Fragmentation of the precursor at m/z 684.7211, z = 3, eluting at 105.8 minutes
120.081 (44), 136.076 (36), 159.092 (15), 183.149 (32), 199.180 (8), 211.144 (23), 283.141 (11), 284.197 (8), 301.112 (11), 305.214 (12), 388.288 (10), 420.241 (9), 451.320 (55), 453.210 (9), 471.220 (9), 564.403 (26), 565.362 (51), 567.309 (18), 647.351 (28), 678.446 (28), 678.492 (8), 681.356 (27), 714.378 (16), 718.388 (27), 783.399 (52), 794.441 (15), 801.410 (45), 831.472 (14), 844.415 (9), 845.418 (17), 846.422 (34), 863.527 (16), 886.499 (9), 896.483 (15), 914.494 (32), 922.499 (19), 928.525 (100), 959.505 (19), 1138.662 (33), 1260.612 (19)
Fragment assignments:
Imm-F	120.081
internal LP-28	183.149
internal LP	211.144
tag ion	305.214
b1	420.241
b2	567.309
y5	647.351
b3	714.378
y6	718.388
b4-18	783.399
b4	801.410
y7	831.472
a5	886.499
b5-18	896.483
b5	914.494
y8	928.525
y10	1138.662
Shortlist:
1) (+304.21)-DFFSLPLPLAPEFVR: 99%
Modifications: a TMTpro tag on the N-terminus | Formula: C94[13C]7H151N19[15N]2O24 | Theoretical neutral mass: 2051.1416 Da | Matched intensity: 52% | From protein: BMP/retinoic acid-inducible neural-specific protein 2 (Brinp2, Q8K1M8) | Taxon: Rattus norvegicus | Precursor neutral mass: 2051.141 Da | Residues whose order the peaks leave open: P6-L7, P11-R15

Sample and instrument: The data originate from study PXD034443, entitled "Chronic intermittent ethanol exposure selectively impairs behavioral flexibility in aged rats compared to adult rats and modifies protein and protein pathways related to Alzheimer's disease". The analysed material came from Rattus norvegicus. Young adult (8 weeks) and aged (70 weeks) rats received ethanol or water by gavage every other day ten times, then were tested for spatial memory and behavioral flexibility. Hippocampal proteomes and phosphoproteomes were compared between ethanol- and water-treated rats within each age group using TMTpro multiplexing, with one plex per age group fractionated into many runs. Conditions of this sample: material: hippocampus; time: young adult (8 weeks old at start); tmt mix: ethanol gavage and water gavage rats; fraction: 17. Proteins were proteolysed with trypsin. The spectra were recorded on Q Exactive HF.